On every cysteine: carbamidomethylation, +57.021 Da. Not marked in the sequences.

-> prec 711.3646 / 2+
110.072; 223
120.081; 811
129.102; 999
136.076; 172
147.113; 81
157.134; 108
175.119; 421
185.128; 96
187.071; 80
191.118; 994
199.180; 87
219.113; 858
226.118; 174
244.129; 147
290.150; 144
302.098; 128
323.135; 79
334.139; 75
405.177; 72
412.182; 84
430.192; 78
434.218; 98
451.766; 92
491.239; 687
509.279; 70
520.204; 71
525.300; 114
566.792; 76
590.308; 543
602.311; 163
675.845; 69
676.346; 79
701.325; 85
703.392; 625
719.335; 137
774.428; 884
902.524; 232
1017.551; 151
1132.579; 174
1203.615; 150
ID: AFADDKALVGGMAR
How sure: almost certain, 99%
Modified residues: none; Monoisotopic mass: 1420.7133 Da; Precursor mass error: +1.0 ppm; Share of listed intensity explained: 81%; Protein: Acetyl-coenzyme A carboxylase carboxyl transferase subunit alpha (accA, B6EJW4); Protein positions: 94-107; Organism: Aliivibrio salmonicida; Stretches of unproven order: G11-A13
Matched peaks:
120.081,imm F
157.134,int. AL-CO
175.119,y1
185.128,int. AL
187.071,int. AD
191.118,a2
219.113,b2
244.129,int. DK
290.150,b3
302.098,int. ADD
334.139,int. FAD
405.177,b4
430.192,int. ADDK
434.218,y4
451.766,y9 2+
491.239,y5
509.279,y10 2+
520.204,b5
566.792,y11 2+
590.308,y6
602.311,y12 2+
675.845,y13 2+
676.346,y13 2+ iso1
701.325,b7-H2O
703.392,y7
719.335,b7
774.428,y8
902.524,y9
1017.551,y10
1132.579,y11
1203.615,y12

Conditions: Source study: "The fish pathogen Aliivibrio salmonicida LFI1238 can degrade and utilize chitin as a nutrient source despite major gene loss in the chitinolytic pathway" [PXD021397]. Biological source: Aliivibrio salmonicida LFI1238. Experimental condition: strain: LFI1238; medium: minimal medium with 1% beta-chitin as sole carbon source; time: mid-exponential phase. Protein cleavage by trypsin. Instrument: Q Exactive (fragmentation by HCD).